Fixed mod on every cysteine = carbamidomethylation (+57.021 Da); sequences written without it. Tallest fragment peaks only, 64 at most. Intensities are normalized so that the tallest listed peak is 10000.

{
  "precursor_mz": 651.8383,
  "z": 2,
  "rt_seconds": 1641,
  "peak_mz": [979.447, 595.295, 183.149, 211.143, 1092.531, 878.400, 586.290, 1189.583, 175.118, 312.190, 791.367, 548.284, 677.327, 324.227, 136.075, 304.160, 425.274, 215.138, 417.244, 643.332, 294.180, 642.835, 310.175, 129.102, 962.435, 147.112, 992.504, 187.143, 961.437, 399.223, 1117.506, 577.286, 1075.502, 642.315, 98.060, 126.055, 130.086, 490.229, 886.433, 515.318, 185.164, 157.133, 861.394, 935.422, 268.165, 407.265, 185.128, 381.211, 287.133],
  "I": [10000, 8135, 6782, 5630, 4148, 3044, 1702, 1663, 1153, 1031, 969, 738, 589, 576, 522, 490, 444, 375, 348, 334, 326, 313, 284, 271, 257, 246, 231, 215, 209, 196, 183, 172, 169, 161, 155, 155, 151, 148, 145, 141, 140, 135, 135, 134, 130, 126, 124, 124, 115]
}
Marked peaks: 175.118: y1, 304.160: y2, 417.244: y3, 548.284: y4, 677.327: y5, 791.367: y6, 878.400: y7, 979.447: y8, 490.229: y8^2+, 1092.531: y9, 1189.583: y10, 595.295: y10^2+, 211.143: b2, 324.227: b3, 425.274: b4, 886.433: b8, 287.133: y2-NH3, 961.437: y8-H2O, 1075.502: y9-NH3, 586.290: y10-H2O^2+, 407.265: b4-H2O, 183.149: a2, 642.835: p-H2O^2+, 187.143: int IT-CO, 215.138: int IT, 294.180: int PIT-H2O, 312.190: int PIT, 399.223: int PITS, 643.332: p-H2O^2+ isotope
Match: IPITSNEMIER
Estimated confidence: 99%
Chemical formula: C55H95N15O19S
Matched intensity: 93%
Order taken from the database: none

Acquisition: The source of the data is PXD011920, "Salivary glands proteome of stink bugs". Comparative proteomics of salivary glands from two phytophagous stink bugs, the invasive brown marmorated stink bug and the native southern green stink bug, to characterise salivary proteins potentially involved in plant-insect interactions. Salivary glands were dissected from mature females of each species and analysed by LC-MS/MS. Experimental condition: material: salivary glands (mature females); extract: soluble protein, trypsin digest. Cleavage enzyme: trypsin. Instrument = Q Exactive Plus.